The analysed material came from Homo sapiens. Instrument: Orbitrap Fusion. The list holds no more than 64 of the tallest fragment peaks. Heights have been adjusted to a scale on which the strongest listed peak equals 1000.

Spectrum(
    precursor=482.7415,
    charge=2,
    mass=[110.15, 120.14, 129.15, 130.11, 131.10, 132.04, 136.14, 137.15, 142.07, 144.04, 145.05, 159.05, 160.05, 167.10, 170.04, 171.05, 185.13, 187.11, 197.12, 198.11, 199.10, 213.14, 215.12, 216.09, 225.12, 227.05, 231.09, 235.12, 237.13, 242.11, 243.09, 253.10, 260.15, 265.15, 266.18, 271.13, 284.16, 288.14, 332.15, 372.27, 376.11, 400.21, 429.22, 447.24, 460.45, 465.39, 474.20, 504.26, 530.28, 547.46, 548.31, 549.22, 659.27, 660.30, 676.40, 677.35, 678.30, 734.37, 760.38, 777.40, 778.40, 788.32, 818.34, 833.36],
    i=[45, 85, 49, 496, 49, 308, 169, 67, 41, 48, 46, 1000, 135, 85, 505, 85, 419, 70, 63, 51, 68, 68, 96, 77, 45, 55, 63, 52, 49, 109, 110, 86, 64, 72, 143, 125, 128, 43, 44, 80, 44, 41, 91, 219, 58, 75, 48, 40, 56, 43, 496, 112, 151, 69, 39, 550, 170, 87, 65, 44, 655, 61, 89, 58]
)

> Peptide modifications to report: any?
Yes, this peptide has a heavy SILAC label on R7.

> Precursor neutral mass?
963.468 Da, which is the difference m/z − 1.00728 multiplied by 2.

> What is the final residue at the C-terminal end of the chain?
Arginine, R.

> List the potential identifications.
1. WTETYVR(+10)	almost certain

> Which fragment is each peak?
778.40 [y6] | 677.35 [y5] | 548.31 [y4] | 185.13 [y1] | 760.38 [y6-H2O] | 332.15 [internal TET] | 288.14 [b2]

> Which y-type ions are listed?
y1, y4, y5 and y6.

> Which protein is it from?
Eukaryotic translation initiation factor 3 subunit B (EIF3B, P55884), residues 335 to 341.

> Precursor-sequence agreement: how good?
Theoretical m/z 482.7418; mass error -0.5 ppm.

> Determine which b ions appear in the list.
b2.